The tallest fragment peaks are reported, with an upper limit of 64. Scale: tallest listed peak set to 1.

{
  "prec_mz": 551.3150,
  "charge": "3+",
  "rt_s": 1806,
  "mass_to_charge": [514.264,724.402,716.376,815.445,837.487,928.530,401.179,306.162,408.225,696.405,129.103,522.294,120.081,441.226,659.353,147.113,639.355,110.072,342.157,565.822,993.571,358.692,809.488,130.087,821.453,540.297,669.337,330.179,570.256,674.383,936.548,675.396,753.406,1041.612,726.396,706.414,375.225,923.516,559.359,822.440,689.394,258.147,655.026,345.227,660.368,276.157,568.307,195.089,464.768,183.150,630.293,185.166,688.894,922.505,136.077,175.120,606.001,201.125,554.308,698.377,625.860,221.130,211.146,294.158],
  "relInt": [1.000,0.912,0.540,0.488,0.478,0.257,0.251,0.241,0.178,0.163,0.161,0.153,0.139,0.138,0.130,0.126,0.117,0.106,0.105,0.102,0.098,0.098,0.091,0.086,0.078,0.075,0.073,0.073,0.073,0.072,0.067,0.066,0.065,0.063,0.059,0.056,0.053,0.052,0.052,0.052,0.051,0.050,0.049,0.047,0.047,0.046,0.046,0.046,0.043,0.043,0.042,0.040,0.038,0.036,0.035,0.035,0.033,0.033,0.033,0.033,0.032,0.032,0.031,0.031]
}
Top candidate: REDIPLLVGHFVEK
Confidence: secure, 99%
Lower-ranked matches: none close
Calculated monoisotopic mass: 1650.9093 Da
Mass error: +8.4 ppm
Explained intensity: 84%
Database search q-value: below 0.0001
Protein match: Sigma-54 dependent transcriptional regulator/response regulator (DVU_3220, Q725H6)
Protein's organism: Nitratidesulfovibrio vulgaris
Assignments: 147.113 is y1 | 276.157 is y2 | 375.225 is y3 | 522.294 is y4 | 659.353 is y5 | 330.179 is y5²⁺ | 716.376 is y6 | 358.692 is y6²⁺ | 815.445 is y7 | 408.225 is y7²⁺ | 928.530 is y8 | 464.768 is y8²⁺ | 1041.612 is y9 | 401.179 is b3 | 514.264 is b4 | 306.162 is b5²⁺ | 724.402 is b6 | 837.487 is b7 | 936.548 is b8 | 993.571 is b9 | 565.822 is b10²⁺ | 639.355 is b11²⁺ | 688.894 is b12²⁺ | 753.406 is b13²⁺ | 129.103 is y1-H2O | 130.087 is y1-NH3 | 258.147 is y2-H2O | 696.405 is a6 | 809.488 is a7 | 183.150 is int. IP-CO | 195.089 is int. GH | 211.146 is int. IP | 294.158 is int. VGH | 342.157 is int. GHF | 441.226 is int. VGHF | 110.072 is imm(H) | 120.081 is imm(F) | 689.394 is b12²⁺ iso1

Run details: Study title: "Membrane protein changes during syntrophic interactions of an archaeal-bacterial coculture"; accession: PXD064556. Species listed for the study: Nitratidesulfovibrio vulgaris str. Hildenborough and Methanococcus maripaludis S2. Conditions of this sample: material: whole cells; medium: CCMA medium, anaerobic, 37 °C; time: stationary phase. Protein cleavage by trypsin. These are HCD spectra acquired on Orbitrap Exploris 480.